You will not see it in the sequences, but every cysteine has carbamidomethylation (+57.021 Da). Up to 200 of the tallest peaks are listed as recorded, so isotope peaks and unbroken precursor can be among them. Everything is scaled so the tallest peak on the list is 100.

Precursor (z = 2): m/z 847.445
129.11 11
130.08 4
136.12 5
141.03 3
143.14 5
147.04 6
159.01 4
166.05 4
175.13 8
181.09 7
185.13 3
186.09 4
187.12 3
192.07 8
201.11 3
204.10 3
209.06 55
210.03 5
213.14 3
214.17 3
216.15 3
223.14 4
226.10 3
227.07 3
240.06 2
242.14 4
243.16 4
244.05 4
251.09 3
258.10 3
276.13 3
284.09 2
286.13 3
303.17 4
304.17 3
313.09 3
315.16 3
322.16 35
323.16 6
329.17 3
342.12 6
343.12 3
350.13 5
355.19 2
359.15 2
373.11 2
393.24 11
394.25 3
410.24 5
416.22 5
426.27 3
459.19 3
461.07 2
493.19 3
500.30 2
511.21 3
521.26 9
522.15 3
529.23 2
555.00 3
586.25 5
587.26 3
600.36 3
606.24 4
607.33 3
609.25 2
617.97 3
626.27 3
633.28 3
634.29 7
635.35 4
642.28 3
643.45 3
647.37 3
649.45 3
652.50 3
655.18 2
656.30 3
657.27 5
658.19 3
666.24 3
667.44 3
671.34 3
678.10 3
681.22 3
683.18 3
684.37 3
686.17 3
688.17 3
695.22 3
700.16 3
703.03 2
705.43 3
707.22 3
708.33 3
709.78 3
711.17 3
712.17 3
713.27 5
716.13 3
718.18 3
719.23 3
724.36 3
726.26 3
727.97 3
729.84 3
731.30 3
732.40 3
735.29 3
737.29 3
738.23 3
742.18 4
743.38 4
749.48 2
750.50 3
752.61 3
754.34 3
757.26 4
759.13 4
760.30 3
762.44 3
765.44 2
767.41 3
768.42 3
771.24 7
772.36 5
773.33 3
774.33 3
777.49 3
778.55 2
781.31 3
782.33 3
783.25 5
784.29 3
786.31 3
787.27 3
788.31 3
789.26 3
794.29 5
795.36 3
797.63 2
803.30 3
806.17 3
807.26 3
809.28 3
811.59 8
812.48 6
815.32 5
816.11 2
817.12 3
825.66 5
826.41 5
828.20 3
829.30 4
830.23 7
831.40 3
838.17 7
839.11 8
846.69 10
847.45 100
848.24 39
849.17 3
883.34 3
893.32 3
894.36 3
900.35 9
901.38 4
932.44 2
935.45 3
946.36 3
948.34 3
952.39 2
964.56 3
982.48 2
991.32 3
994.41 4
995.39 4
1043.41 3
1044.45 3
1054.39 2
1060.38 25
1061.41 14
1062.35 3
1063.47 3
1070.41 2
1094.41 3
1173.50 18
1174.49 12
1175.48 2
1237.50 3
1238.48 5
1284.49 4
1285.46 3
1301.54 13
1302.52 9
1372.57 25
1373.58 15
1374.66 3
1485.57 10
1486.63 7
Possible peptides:
- AHIAQLCENAGLLQR - confident, 99%
Modifications: only the fixed ones
Molecular formula: C71H120N24O22S
Share of listed intensity explained: 33%
Bond coverage: 13 of 14
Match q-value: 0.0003
Organism: Exaiptasia diaphana
Observed mass: 1692.875 Da
Order not shown by the fragments: A1-H2
Identified fragments: 175.13 is y1 | 181.09 is a2 | 209.06 is b2 | 303.17 is y2 | 322.16 is b3 | 393.24 is b4 | 394.25 is b4 isotope | 416.22 is y3 | 493.19 is a5 | 511.21 is y4-H2O | 521.26 is b5 | 522.15 is b5 isotope | 529.23 is y4 | 586.25 is y5 | 606.24 is a6 | 634.29 is b6 | 657.27 is y6 | 754.34 is y7-NH3 | 771.24 is y7 | 794.29 is b7 | 795.36 is b7 isotope | 838.17 is prec-H2O^2+ | 883.34 is y8-NH3 | 900.35 is y8 | 901.38 is y8 isotope | 1043.41 is y9-NH3 | 1060.38 is y9 | 1061.41 is y9 isotope | 1173.50 is y10 | 1174.49 is y10 isotope | 1301.54 is y11 | 1302.52 is y11 isotope | 1372.57 is y12 | 1485.57 is y13 | 1486.63 is y13 isotope

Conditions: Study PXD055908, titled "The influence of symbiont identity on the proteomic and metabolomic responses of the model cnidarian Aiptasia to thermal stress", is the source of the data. Taxon: Exaiptasia diaphana. Recorded for this sample: material: host tissue fraction (symbionts removed). Cleavage enzyme: trypsin. The spectra come from Orbitrap Fusion Lumos, and fragmentation was by HCD. Expect fragment mass errors of up to 0.5 m/z.